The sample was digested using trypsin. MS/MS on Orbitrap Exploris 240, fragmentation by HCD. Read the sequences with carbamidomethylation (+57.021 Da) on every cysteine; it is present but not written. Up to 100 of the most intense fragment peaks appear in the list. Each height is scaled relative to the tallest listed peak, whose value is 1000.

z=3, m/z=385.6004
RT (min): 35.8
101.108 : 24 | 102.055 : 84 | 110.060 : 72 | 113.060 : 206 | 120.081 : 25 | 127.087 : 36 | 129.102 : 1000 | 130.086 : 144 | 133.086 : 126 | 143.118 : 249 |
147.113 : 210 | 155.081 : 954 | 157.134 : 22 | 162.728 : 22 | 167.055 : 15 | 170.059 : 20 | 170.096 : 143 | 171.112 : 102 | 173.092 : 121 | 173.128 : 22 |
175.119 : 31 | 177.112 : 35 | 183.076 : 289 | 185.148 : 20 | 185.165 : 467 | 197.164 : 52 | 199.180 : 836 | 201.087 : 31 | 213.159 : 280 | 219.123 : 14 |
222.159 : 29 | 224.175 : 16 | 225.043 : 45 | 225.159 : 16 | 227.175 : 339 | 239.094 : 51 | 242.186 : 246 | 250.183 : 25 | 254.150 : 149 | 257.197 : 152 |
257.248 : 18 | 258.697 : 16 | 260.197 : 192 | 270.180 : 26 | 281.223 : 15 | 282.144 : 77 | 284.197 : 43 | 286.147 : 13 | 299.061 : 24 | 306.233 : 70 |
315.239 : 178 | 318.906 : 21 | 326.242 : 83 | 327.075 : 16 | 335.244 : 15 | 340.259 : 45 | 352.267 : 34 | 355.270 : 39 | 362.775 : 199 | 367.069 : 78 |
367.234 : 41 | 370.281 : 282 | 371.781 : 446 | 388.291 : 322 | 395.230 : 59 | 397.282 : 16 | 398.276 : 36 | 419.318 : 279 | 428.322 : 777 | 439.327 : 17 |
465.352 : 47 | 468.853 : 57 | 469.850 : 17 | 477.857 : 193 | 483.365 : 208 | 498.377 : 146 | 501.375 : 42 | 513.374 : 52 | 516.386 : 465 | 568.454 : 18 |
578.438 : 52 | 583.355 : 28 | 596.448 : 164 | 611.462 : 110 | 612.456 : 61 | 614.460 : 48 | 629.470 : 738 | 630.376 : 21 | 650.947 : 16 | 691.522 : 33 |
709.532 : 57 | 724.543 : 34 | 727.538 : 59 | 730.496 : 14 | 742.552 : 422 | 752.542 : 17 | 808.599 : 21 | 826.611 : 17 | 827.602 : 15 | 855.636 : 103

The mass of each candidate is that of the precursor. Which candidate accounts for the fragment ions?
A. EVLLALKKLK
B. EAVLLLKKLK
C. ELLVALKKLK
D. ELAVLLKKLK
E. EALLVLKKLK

EAVLLLKKLK, option B.

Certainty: secure
Matched peaks:
m/z 129.102: y1-H2O
m/z 428.322: y7++
m/z 629.470: y5
m/z 516.386: y4
m/z 371.781: y6++
m/z 742.552: y6
m/z 388.291: y3
m/z 183.076: b2-H2O
m/z 370.281: y3-H2O
m/z 242.186: y2-H2O
m/z 147.113: y1
m/z 483.365: int LLKK
m/z 477.857: y8++
m/z 260.197: y2
m/z 315.239: y5++
m/z 498.377: y4-H2O
m/z 130.086: y1-NH3
m/z 173.092: a2
m/z 855.636: y7
m/z 102.055: a1
m/z 326.242: int VLL
m/z 282.144: b3-H2O
m/z 395.230: b4-H2O
m/z 513.374: y9++
m/z 340.259: int LLL
m/z 284.197: int AVL
m/z 355.270: int LLK
m/z 201.087: b2
m/z 250.183: y4-NH3++
m/z 101.108: immonium K
m/z 318.906: y8+++
m/z 439.327: int VLLL
m/z 258.697: y4++
m/z 397.282: int AVLL